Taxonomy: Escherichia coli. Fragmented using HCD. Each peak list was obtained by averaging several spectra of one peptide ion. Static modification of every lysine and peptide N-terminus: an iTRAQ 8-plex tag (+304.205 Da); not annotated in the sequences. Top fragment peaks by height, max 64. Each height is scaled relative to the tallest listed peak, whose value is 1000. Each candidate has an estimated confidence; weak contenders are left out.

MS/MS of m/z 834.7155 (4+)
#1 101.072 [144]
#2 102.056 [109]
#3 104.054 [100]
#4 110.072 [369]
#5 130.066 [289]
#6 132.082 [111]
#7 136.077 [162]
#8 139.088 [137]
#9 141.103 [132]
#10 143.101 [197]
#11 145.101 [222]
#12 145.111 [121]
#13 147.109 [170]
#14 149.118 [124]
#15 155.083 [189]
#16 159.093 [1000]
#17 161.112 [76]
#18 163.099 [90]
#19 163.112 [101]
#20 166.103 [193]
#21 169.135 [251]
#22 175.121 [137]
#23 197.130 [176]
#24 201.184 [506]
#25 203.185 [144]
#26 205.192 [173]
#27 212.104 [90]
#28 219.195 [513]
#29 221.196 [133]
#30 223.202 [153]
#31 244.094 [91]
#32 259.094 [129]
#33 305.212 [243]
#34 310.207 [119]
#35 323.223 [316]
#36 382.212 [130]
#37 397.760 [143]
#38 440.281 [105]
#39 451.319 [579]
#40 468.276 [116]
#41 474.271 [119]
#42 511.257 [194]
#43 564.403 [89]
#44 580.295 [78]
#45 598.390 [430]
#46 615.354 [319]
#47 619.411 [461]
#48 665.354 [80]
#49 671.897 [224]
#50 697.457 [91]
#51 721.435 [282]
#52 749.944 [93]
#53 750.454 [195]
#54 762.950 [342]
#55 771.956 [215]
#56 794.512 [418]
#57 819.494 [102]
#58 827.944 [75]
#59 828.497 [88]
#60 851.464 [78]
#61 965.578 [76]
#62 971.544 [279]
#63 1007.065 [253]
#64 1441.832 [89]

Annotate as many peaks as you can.
451.32 [y1], 598.39 [y2], 697.46 [y3], 794.51 [y4], 397.76 [y4++], 965.58 [y6], 615.35 [b5++], 671.90 [b6++], 721.44 [b7++], 771.96 [b8++], 828.50 [b9++], 971.54 [b12++], 1007.07 [b13++], 762.95 [b8-H2O++], 819.49 [b9-H2O++], 102.06 [imm. E], 159.09 [imm. W], 305.21 [intact tag]

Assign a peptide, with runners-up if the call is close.
FKETDLVTIGNDAWATGNPVFK (almost certain, 99%)

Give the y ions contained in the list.
y1, y2, y3, y4 and y6.